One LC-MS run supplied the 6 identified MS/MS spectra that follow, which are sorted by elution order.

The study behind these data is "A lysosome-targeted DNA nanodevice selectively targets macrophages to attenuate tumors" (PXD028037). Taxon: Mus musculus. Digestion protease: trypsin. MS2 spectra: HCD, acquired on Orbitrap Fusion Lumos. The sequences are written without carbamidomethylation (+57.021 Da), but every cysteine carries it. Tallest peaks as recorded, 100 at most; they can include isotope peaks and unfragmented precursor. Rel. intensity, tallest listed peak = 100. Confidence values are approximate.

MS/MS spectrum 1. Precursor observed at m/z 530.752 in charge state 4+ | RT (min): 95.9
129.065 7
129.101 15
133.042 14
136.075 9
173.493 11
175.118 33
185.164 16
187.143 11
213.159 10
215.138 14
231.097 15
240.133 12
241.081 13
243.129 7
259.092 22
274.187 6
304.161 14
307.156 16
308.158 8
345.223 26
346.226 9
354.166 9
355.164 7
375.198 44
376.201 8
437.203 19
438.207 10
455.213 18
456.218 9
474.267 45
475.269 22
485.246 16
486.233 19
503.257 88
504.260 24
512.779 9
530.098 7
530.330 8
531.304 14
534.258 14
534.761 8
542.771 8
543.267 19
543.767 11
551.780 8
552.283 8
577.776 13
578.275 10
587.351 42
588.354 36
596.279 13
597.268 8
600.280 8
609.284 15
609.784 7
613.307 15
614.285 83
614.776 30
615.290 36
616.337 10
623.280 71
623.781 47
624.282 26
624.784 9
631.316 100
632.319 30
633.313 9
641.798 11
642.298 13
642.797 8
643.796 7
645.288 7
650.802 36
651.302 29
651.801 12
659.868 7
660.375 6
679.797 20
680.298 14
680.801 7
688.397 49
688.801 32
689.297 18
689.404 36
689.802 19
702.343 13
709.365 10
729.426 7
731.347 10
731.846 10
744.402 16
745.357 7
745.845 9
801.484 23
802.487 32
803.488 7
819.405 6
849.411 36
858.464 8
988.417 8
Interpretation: EKDDIQRAECMLQQAER - high, 99%
Assigned peaks:
y1: 175.118
y2: 304.161
y3: 375.198
y4: 503.257
y5: 631.316
y6: 744.402
b9^2: 543.267
b10^2: 623.280
b11^2: 688.801
y4-H2O: 485.246
y4-NH3: 486.233
y4-H2O^2: 243.129
y5-H2O: 613.307
y5-NH3: 614.285
y5-H2O^2: 307.156
b2-H2O: 240.133
b3-H2O: 355.164
b9-H2O^2: 534.258
b10-NH3^2: 614.776
b11-H2O^2: 679.797
immonium C(cam): 133.042
y3 iso1: 376.201
y4 iso1: 504.260
b9-H2O^2 iso1: 534.761
b9^2 iso1: 543.767
y5-NH3 iso1: 615.290
b10^2 iso1: 623.781
b10^2 iso2: 624.282
b10^2 iso3: 624.784
y5 iso1: 632.319
b11-H2O^2 iso1: 680.298
b11-H2O^2 iso2: 680.801
b11^2 iso1: 689.297
b11^2 iso2: 689.802
Looks chimeric with: EELTLEGIR (2+), giving b2 259.092, y3 345.223, y4 474.267, y5 587.351, y6 688.397, y7 801.484

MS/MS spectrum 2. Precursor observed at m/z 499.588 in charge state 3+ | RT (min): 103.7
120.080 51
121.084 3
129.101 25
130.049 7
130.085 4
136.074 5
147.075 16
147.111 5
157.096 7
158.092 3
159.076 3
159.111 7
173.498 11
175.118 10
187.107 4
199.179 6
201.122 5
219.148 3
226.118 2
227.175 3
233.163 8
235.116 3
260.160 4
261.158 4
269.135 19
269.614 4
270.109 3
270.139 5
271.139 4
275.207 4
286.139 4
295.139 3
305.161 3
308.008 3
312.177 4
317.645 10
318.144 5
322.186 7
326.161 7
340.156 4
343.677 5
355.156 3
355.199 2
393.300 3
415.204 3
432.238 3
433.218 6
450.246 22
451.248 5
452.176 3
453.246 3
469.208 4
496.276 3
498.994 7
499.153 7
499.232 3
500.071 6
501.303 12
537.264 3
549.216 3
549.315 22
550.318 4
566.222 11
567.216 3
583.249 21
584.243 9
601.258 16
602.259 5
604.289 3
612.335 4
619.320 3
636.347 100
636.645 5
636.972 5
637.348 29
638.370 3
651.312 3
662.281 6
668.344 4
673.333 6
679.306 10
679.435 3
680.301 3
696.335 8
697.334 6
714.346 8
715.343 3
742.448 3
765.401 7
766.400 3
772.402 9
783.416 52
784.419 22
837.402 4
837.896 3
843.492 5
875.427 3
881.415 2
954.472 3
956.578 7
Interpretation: EDKNNLFSVQFR - high, 99%
Assigned peaks:
y1: 175.118
y2: 322.186
y3: 450.246
y4: 549.315
y5: 636.347
y6: 783.416
b5: 601.258
b6: 714.346
y1-NH3: 158.092
y2-NH3: 305.161
y3-H2O: 432.238
y3-NH3: 433.218
y5-NH3: 619.320
y6-H2O: 765.401
b4-H2O: 469.208
b5-H2O: 583.249
b6-H2O: 696.335
internal SV-CO: 159.111
internal SV: 187.107
internal LF-CO: 233.163
internal LF: 261.158
immonium F: 120.080
immonium F iso1: 121.084
y3 iso1: 451.248
y4 iso1: 550.318
b5 iso1: 602.259
y5 iso1: 637.348
b6-H2O iso1: 697.334
b6 iso1: 715.343
y6-H2O iso1: 766.400
y6 iso1: 784.419
Looks chimeric with: TGTGLLLTLQPEKK (3+), giving y1 147.111, b2 159.076, y2 275.207, y4 501.303, y6 742.448, y7 843.492, y8 956.578

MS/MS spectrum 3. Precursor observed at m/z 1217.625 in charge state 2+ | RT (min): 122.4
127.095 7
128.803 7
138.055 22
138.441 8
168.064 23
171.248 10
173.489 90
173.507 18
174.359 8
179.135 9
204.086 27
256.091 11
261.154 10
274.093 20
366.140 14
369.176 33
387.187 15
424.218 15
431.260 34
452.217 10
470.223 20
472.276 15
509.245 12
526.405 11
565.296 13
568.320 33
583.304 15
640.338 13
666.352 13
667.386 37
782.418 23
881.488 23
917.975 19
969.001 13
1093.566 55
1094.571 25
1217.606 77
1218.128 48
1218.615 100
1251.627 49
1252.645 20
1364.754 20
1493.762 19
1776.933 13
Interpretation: IEGSITGPSVEIGTPDVDVHGLGGK - fairly high, 90%
Assigned peaks:
y3: 261.154
y5: 431.260
y6: 568.320
y7: 667.386
y8: 782.418
y9: 881.488
y11: 1093.566
y13: 1251.627
y15: 1493.762
y18: 1776.933
b4: 387.187
b4-H2O: 369.176
b6-H2O: 583.304
b7-H2O: 640.338
y11 iso1: 1094.571

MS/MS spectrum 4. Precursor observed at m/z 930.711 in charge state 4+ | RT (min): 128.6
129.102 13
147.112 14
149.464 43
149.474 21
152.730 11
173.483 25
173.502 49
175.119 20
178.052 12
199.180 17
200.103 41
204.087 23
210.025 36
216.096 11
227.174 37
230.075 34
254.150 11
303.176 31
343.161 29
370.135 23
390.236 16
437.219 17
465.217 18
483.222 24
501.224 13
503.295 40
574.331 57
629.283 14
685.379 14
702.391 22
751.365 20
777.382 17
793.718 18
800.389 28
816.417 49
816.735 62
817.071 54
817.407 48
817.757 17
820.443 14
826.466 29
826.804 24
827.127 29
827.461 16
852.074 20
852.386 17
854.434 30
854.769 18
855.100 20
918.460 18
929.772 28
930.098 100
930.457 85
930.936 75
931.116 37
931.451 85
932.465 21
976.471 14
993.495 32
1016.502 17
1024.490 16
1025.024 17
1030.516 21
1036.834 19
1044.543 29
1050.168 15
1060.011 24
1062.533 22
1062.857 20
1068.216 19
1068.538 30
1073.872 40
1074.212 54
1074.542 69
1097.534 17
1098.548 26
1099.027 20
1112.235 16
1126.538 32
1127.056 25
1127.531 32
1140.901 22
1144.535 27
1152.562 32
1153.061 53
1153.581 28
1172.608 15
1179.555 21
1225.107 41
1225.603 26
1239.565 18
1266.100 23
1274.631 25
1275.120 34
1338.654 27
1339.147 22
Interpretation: EGNSILESLREPLAESAAHSVNQDQLDNQATVQR - fairly high, 90%
Assigned peaks:
y1: 175.119
y2: 303.176
y4: 503.295
y5: 574.331
y6: 702.391
y7: 816.417
y9: 1044.543
y10: 1172.608
y29^3: 1073.872
b5: 501.224
b22^2: 1153.061
b24^2: 1274.631
b25^2: 1338.654
b4-H2O: 370.135
b5-H2O: 483.222
b16-H2O^2: 854.434
b24-NH3^2: 1266.100
internal LDN: 343.161
y29^3 iso1: 1074.212
y29^3 iso2: 1074.542
b25^2 iso1: 1339.147

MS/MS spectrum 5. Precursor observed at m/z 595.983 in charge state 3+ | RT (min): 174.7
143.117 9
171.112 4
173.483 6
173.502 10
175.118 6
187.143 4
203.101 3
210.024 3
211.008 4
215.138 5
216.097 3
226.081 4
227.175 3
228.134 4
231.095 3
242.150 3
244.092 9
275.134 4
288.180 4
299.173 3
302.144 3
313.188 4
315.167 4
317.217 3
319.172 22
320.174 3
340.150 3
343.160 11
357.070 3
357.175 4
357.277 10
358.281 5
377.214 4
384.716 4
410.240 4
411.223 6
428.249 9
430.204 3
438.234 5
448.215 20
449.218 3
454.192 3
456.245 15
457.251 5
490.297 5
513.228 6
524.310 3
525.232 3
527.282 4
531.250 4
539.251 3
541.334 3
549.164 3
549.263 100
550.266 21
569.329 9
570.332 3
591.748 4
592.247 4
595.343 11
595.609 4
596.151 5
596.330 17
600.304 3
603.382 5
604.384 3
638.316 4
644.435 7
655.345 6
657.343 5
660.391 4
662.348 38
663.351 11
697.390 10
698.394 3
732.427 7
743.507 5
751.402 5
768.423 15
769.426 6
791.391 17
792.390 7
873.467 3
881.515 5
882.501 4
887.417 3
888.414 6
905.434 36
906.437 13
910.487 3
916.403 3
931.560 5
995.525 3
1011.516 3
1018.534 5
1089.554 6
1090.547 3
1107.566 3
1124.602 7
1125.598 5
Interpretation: LGGDLLQALNEITESGR - high, 99%
Assigned peaks:
y1: 175.118
y3: 319.172
y4: 448.215
y5: 549.263
y5^2: 275.134
y6: 662.348
y7: 791.391
y8: 905.434
y10: 1089.554
b2: 171.112
b3: 228.134
b4: 343.160
b5: 456.245
b6: 569.329
b7: 697.390
b8: 768.423
b9: 881.515
b11: 1124.602
y3-NH3: 302.144
y4-H2O: 430.204
y4-NH3^2: 216.097
y5-H2O: 531.250
y8-H2O: 887.417
y8-NH3: 888.414
y11-H2O^2: 600.304
y12-NH3^2: 657.343
b5-H2O: 438.234
b8-NH3: 751.402
b11-NH3: 1107.566
a2: 143.117
a4: 315.167
a5: 428.249
a6: 541.334
internal IT-CO: 187.143
internal TE-CO: 203.101
internal IT: 215.138
internal NE-H2O: 226.081
internal LL: 227.175
internal TE: 231.095
internal LQ: 242.150
internal NE: 244.092
internal ALN: 299.173
internal LQA: 313.188
internal LNE: 357.175
y3 iso1: 320.174
y4 iso1: 449.218
b5 iso1: 457.251
y5 iso1: 550.266
b6 iso1: 570.332
y6 iso1: 663.351
b7 iso1: 698.394
b8 iso1: 769.426
y7 iso1: 792.390
y8 iso1: 906.437
b11 iso1: 1125.598
Looks chimeric with: VLVCGAGPVGMVTLLVAK (3+), giving y3 317.217, y6 644.435, y7 743.507, b10 910.487, y9 931.560

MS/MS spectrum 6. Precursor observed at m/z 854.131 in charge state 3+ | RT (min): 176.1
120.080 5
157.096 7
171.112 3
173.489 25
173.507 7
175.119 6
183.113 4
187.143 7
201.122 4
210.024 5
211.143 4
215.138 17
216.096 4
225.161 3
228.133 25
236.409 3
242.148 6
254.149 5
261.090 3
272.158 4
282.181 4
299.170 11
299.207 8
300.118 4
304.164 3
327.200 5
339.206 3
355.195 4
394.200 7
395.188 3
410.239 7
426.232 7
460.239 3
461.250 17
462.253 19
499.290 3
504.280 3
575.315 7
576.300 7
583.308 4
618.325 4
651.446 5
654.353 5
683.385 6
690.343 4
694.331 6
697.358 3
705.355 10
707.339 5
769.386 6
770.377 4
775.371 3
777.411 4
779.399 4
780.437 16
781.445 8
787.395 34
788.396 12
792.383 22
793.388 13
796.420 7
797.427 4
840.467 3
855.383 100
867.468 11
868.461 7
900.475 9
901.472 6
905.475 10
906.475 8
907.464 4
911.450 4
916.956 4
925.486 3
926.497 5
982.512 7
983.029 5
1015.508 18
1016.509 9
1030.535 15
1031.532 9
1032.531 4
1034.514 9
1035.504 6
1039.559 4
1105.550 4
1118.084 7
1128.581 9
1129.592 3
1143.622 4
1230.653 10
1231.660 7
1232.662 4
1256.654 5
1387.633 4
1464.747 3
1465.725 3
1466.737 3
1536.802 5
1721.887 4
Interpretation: VGAVASLIQSVASFSIYSPHTGIQK - high, 99%
Assigned peaks:
y6: 683.385
y7: 780.437
y8: 867.468
y9: 1030.535
y10: 1143.622
y11: 1230.653
y13: 1464.747
y16: 1721.887
y17^2: 925.486
b2: 157.096
b3: 228.133
b4: 327.200
y17-NH3^2: 916.956
a4: 299.207
immonium F: 120.080
y7 iso1: 781.445
y9 iso1: 1031.532
y9 iso2: 1032.531
y11 iso1: 1231.660
y11 iso2: 1232.662
Looks chimeric with: TLLPLLLESSTESAAEISSNSLER (3+), giving y1 175.119, b2 215.138, y2 304.164, y4 504.280, y5 618.325, b6 651.446, y6 705.355, y7 792.383, y8 905.475, y9 1034.514, y10 1105.550